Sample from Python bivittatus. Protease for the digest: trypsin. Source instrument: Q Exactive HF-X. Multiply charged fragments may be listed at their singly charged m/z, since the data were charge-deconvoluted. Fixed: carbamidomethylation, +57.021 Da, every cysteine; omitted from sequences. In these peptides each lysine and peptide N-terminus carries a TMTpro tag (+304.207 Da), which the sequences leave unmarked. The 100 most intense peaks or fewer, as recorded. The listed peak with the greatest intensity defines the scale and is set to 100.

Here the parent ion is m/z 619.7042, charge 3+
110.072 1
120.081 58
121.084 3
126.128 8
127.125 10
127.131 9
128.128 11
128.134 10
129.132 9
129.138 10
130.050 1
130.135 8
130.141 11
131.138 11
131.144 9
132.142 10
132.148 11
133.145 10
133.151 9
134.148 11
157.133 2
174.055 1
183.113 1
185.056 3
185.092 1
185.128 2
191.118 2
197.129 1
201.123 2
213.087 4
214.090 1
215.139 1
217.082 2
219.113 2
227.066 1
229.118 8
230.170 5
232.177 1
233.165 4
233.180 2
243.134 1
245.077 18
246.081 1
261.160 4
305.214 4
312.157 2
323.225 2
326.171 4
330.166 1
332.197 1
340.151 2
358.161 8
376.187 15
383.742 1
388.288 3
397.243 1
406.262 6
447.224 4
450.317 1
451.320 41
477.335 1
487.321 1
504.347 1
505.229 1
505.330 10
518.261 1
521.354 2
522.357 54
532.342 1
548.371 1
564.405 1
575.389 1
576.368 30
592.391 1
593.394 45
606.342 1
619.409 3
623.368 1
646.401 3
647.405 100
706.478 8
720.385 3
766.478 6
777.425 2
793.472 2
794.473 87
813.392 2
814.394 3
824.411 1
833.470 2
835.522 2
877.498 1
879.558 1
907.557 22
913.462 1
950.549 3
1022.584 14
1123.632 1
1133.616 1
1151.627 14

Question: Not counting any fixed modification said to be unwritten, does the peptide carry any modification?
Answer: No, none.

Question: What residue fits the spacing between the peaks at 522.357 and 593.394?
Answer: The residue mass of alanine (A) is 71.037, which matches the gap of 71.037.

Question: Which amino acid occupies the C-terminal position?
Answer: The residue is lysine (K).

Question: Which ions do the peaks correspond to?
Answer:
451.320  y1 +K
522.357  y2 +A
593.394  y3 +A
706.478  y4 +L
835.522  y5 +E
950.549  y6 +D
406.262  b1 +T
505.330  b2 +V
576.368  b3 +A
647.405  b4 +A
794.473  b5 +F
907.557  b6 +L
1022.584  b7 +D
1151.627  b8 +E
504.347  y2-H2O
487.321  b2-H2O
1133.616  b8-H2O
477.335  a2
548.371  a3
619.409  a4
766.478  a5
879.558  a6
1123.632  a8
157.133  int. LA-CO
185.128  int. LA
191.118  int. AF-CO
201.123  int. LD-CO
215.139  int. EL-CO
217.082  int. DE-CO
219.113  int. AF
227.066  int. DE-H2O
229.118  int. LD
233.165  int. FL-CO
243.134  int. EL
245.077  int. DE
261.160  int. FL
332.197  int. AFL
340.151  int. LDE-H2O
358.161  int. LDE
376.187  int. FLD
447.224  int. AFLD
505.229  int. FLDE
120.081  Imm-F
305.214  whole tag
126.128  reporter ion
127.125  reporter ion
127.131  reporter ion
128.128  reporter ion
128.134  reporter ion
129.132  reporter ion
129.138  reporter ion
130.135  reporter ion
130.141  reporter ion
131.138  reporter ion
131.144  reporter ion
132.142  reporter ion
132.148  reporter ion
133.145  reporter ion
133.151  reporter ion
134.148  reporter ion
121.084  Imm-F isotope
246.081  int. DE isotope

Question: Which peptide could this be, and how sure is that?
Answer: TVAAFLDELAAK 0.99

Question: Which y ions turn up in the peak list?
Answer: y1, y2, y3, y4, y5 and y6.